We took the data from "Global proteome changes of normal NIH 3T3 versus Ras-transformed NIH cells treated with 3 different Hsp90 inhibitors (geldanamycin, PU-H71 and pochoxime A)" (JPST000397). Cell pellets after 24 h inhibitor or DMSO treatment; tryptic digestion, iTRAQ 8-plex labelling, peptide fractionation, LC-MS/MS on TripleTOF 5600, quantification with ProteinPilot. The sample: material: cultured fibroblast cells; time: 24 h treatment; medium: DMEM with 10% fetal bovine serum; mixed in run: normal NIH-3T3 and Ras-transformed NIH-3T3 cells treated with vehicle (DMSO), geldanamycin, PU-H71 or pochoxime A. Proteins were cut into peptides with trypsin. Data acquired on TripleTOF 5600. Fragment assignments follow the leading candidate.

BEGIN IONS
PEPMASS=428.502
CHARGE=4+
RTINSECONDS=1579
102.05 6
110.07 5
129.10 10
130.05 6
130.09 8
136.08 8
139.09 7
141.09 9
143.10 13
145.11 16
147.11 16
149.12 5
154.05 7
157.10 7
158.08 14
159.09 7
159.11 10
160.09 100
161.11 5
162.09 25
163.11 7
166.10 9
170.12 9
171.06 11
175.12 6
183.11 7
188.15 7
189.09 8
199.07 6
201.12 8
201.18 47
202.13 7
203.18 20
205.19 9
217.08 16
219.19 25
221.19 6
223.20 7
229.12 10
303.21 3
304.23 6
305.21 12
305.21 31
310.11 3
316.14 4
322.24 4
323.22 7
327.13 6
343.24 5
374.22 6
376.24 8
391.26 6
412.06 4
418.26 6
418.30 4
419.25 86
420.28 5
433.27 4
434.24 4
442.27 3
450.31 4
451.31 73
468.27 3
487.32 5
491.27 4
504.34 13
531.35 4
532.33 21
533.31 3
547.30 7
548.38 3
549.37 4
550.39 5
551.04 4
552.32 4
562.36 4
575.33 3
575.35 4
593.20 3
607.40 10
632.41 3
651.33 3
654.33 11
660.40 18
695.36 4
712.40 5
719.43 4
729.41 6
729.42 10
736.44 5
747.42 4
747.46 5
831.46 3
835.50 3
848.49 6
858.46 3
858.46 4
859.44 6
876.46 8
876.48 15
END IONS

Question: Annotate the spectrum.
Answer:
| m/z | ion |
|---|---|
| 102.05 | imm(E) |
| 305.21 | intact tag |
| 316.14 | internal-SEV |
| 391.26 | a1 |
| 418.26 | y5++ |
| 419.25 | b1 |
| 451.31 | y1 |
| 504.34 | a2 |
| 532.33 | b2 |
| 550.39 | y2 |
| 607.40 | y3 |
| 632.41 | a3 |
| 660.40 | b3 |
| 719.43 | y4-NH3 |
| 729.42 | b4-H2O |
| 736.44 | y4 |
| 747.42 | b4 |
| 835.50 | y5 |
| 858.46 | b5-H2O |
| 859.44 | b5-NH3 |
| 876.48 | b5 |

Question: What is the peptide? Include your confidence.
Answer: (+304.21)-NLQSEVEGVK(+304.21) (confident, 99%)

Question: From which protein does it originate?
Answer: Vesicle-associated membrane protein 8 (Vamp8, O70404), residues 15 to 24.

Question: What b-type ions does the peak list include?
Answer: b1, b2, b3, b4 and b5.

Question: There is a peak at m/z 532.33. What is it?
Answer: The ion b2 accounts for m/z 532.33: the first 2 residues (NL), charge 1+.

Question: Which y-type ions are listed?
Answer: y1, y2, y3, y4 and y5.